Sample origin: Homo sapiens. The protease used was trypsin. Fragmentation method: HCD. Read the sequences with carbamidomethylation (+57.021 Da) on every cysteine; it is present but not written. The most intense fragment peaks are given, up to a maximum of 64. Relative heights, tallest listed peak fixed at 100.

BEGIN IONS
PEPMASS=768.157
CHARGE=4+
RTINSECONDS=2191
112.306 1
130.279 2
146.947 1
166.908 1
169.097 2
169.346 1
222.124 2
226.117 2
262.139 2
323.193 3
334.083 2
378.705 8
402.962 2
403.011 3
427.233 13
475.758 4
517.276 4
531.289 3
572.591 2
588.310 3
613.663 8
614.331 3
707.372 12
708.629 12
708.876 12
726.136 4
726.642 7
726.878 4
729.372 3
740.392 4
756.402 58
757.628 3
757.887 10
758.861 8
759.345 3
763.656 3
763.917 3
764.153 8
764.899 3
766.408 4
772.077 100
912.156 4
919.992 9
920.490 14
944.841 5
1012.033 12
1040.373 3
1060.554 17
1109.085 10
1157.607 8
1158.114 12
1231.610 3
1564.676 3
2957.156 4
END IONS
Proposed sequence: APAPPPPQPPPPSPLIPNRTEDKEENRK
Match confidence: fairly confident
Other possibilities: none found
Chemical formula: C136H217N39O42 | Monoisotopic mass: 3068.6043 Da | Share of listed intensity explained: 65% | Cleavages seen: 7 of 27 | Protein's organism: Homo sapiens | Precursor neutral mass: 3068.599 Da | Order not fixed by the main ion series: A1-P2, A3-P6, P7-Q8, P12-S13, P14-K28
Fragment assignments: 919.992 is y15++, 613.663 is y15+++, 1012.033 is y17++, 1060.554 is y18++, 707.372 is y18+++, 1109.085 is y19++, 1157.607 is y20++, 772.077 is y20+++, 726.136 is y26++++, 169.097 is b2, 531.289 is b6, 756.402 is b8, 222.124 is b3-H2O, 763.656 is precursor-H2O++++, 226.117 is internal-PQ, 517.276 is internal-PPPPQ, 614.331 is internal-PPPPQP, 920.490 is y15++ isotope, 1158.114 is y20++ isotope